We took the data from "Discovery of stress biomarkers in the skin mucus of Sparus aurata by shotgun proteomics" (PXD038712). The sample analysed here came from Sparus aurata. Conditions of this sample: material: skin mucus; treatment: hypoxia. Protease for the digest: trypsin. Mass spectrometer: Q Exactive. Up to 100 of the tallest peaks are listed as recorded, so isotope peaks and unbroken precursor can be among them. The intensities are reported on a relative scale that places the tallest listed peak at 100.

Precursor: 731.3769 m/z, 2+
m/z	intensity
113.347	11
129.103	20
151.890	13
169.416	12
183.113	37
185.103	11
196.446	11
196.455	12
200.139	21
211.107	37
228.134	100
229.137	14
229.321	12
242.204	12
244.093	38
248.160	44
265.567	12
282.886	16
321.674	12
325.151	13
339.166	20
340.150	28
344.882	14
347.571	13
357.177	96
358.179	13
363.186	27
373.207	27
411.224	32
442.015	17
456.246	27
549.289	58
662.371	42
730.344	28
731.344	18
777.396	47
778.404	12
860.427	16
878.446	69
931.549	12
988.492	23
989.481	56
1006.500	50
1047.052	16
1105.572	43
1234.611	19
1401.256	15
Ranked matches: {"LNEVQTDISVDTK": "high, 99%"}
Modifications: none
Formula: C61H104N16O25
Theoretical neutral mass: 1460.7359 Da
Precursor error: +2.3 ppm
Intensity explained: 71%
From protein: Twinfilin-1 (TWF1, A0A671YCK4)
Fragment matches: 248.160 = y2, 363.186 = y3, 549.289 = y5, 662.371 = y6, 777.396 = y7, 878.446 = y8, 1006.500 = y9, 1105.572 = y10, 1234.611 = y11, 228.134 = b2, 357.177 = b3, 456.246 = b4, 129.103 = y1-H2O, 860.427 = y8-H2O, 988.492 = y9-H2O, 989.481 = y9-NH3, 211.107 = b2-NH3, 339.166 = b3-H2O, 340.150 = b3-NH3, 200.139 = a2, 244.093 = internal NE, 229.137 = b2 iso1, 358.179 = b3 iso1, 778.404 = y7 iso1